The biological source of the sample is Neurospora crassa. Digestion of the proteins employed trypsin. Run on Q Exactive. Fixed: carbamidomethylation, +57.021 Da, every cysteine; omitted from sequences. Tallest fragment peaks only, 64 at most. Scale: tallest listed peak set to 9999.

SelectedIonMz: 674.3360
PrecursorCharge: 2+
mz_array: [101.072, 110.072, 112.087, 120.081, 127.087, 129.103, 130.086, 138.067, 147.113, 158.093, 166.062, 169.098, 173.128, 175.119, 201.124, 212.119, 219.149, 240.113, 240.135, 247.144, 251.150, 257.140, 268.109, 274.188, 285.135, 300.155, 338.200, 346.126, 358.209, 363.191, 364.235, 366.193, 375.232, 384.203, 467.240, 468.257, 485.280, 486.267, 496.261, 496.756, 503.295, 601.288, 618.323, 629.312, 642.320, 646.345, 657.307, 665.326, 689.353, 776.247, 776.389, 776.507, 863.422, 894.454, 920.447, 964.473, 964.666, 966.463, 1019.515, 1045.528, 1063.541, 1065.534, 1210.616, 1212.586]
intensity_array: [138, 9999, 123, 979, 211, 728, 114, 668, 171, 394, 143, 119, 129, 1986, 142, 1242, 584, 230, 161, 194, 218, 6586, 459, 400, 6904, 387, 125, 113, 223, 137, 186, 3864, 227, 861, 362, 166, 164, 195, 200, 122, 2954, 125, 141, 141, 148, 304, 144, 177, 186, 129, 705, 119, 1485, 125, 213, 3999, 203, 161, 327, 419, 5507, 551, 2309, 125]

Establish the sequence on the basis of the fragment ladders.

Precursor m/z 674.3360 at 2+ works out to 1346.657 Da neutral mass.

y series, C-terminal residue first, counted from water plus a proton (19.018):
y1 175.119: +156.101 = R
y2 274.188: +99.069 = V
y3 375.232: +101.044 = T
y4 503.295: +128.063 = Q
y5 618.323: +115.028 = D
y6 689.353: +71.030 = A
y7 776.389: +87.036 = S
y8 863.422: +87.033 = S
y9 964.473: +101.051 = T
y10 1063.541: +99.068 = V
y11 1210.616: +147.075 = F
What remains between the final y ion and the whole peptide (MH+)? 137.05 = H

The b ladder begins at 1.007 (a proton) and is read from the N-terminus:
b2 285.135: +284.128 = possibly F + H (order not shown)
b3 384.203: +99.068 = V

The spectrum is assigned to HFVTSSADQTVR, calculated mass 1346.658 Da.

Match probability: 0.99
Ion assignments: 101.072 Q immonium | 110.072 H immonium | 112.087 R-NH3 immonium | 120.081 F immonium | 158.093 y1-NH3 | 173.128 internal VT-CO | 175.119 y1 | 201.124 internal VT | 219.149 internal FV-CO | 247.144 internal FV | 257.140 a2 | 274.188 y2 | 285.135 b2 | 358.209 y3-NH3 | 366.193 b3-H2O | 375.232 y3 | 384.203 b3 | 467.240 b4-H2O | 485.280 y4-H2O | 486.267 y4-NH3 | 503.295 y4 | 601.288 y5-NH3 | 618.323 y5 | 665.326 parent-H2O++ | 689.353 y6 | 776.389 y7 | 863.422 y8 | 964.473 y9 | 1045.528 y10-H2O | 1063.541 y10 | 1210.616 y11